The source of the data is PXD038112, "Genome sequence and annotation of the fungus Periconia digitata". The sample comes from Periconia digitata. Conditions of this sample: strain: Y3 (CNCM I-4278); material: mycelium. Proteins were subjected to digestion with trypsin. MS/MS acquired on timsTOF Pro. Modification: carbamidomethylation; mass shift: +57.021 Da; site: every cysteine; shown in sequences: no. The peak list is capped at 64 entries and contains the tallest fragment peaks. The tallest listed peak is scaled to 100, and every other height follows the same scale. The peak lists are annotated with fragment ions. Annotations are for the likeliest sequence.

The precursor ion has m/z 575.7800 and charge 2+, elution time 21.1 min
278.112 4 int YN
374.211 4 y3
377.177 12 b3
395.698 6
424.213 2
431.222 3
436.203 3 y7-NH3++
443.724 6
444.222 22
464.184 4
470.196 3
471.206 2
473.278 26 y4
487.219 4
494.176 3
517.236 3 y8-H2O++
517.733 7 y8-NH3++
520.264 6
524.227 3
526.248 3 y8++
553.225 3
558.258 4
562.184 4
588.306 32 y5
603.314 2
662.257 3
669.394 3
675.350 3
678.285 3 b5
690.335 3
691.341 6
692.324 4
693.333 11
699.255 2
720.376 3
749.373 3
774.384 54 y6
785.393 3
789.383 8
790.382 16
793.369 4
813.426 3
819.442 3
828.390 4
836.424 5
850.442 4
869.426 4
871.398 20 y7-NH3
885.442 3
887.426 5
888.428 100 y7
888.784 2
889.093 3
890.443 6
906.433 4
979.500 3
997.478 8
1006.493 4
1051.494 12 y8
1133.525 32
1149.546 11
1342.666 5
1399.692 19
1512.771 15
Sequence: VYNWDVAQR, almost certain
PTMs: none
Calculated monoisotopic mass: 1149.5567 Da
Precursor mass error: -9.8 ppm
Explained intensity: 49%
Backbone bonds with an ion: 6 of 8
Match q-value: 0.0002
Protein match: Prefoldin subunit 3 (PDIGIT_LOCUS11659, A0A9W4UMQ9)
Species: Periconia digitata
Neutral mass: 1149.545 Da